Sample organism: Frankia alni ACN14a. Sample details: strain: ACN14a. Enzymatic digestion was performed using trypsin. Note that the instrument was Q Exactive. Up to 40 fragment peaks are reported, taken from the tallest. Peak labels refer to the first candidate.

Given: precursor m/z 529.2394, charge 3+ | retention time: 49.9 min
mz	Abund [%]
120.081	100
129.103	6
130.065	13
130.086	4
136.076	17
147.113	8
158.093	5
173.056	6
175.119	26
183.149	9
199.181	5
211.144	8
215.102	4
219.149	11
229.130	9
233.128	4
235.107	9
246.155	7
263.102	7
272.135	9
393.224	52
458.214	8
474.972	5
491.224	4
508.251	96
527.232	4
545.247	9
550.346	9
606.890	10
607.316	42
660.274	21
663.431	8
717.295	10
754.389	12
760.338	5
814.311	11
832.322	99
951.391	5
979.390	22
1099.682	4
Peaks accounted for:
- F immonium, 120.081
- y1-17, 158.093
- internal DG, 173.056
- y1, 175.119
- internal VD, 215.102
- y2-17, 229.130
- internal DF-28, 235.107
- y2, 246.155
- internal DF, 263.102
- b2, 272.135
- y3, 393.224
- b3, 458.214
- y4-17, 491.224
- y4, 508.251
- b4-18, 527.232
- b4, 545.247
- y5, 607.316
- b5, 660.274
- b6, 717.295
- y6, 754.389
- b7-18, 814.311
- b7, 832.322
- a8, 951.391
- b8, 979.390
Call: RDWSDGDFVDFAR
Probability correct: 99%
Mods: none
Chemical formula: C70H96N20O23
Calculated mass: 1584.6957 Da
Error: +0.4 ppm
Explained intensity: 82%
Backbone bonds with an ion: 11 of 12
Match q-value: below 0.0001
Taxon: Frankia alni
Observed mass: 1584.696 Da
Order taken from the database: R1-D2